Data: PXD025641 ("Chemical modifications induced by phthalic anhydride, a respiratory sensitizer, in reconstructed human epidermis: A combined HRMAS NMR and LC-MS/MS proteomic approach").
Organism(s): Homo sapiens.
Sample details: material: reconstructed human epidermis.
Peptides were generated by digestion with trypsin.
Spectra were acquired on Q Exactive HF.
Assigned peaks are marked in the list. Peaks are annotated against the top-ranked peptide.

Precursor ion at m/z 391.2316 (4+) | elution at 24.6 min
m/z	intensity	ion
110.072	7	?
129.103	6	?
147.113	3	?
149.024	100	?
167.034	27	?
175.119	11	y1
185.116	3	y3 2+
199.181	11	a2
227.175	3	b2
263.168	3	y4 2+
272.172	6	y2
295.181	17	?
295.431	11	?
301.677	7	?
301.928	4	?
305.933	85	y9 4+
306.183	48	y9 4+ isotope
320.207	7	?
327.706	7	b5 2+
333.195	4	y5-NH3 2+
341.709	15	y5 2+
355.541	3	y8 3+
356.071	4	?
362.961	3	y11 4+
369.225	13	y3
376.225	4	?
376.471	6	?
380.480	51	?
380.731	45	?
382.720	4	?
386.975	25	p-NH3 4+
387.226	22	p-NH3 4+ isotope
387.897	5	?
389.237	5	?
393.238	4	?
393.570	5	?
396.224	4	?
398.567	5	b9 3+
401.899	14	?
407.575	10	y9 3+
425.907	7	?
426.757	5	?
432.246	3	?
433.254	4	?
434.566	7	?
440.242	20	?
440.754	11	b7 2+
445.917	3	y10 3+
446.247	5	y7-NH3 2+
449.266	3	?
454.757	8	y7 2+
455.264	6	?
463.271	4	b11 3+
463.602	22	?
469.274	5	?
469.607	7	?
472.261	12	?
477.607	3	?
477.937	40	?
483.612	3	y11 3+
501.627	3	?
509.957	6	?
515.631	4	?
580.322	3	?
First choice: IIDRRPER[Deamidated]RPPR
Chance of being right: 80%
Alternative assignments: IIDRRPERR[Deamidated]PPR, 10%
From protein: SERPINE1 mRNA-binding protein 1 (SERBP1, Q8NC51)
Organism: Homo sapiens
Measured neutral mass: 1560.897 Da